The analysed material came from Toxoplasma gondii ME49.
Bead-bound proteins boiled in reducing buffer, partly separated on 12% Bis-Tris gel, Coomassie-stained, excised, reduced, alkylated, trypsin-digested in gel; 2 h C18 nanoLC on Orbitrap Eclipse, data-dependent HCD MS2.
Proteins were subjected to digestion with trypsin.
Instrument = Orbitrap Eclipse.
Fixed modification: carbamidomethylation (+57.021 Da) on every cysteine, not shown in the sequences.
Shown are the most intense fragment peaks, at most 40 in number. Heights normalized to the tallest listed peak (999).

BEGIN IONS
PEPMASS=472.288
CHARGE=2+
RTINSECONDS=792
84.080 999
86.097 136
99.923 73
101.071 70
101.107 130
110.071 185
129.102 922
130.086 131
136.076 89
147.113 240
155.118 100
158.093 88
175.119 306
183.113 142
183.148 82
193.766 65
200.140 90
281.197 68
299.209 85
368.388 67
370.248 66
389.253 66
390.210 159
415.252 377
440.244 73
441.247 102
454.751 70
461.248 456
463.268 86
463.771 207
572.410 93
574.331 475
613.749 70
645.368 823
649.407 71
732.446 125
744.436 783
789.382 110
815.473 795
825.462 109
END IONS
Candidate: KAVAIAASGR (confidence 0.99)
Mods: none
Formula: C40H74N14O12
Calculated mass: 942.5611 Da
Share of listed intensity explained: 63%
Source protein: ARID/BRIGHT DNA binding domain-containing protein (TGME49_246170, S8ERL9)
Residues: 929-938
Organism: Toxoplasma gondii
Fragment annotation:
84.080,immonium K-NH3
86.097,immonium L/I
101.107,a1
158.093,y1-NH3
175.119,y1
183.113,b2-NH3
200.140,b2
281.197,b3-H2O
299.209,b3
370.248,b4
390.210,y4
461.248,y5
463.771,prec-NH3++
574.331,y6
645.368,y7
744.436,y8
815.473,y9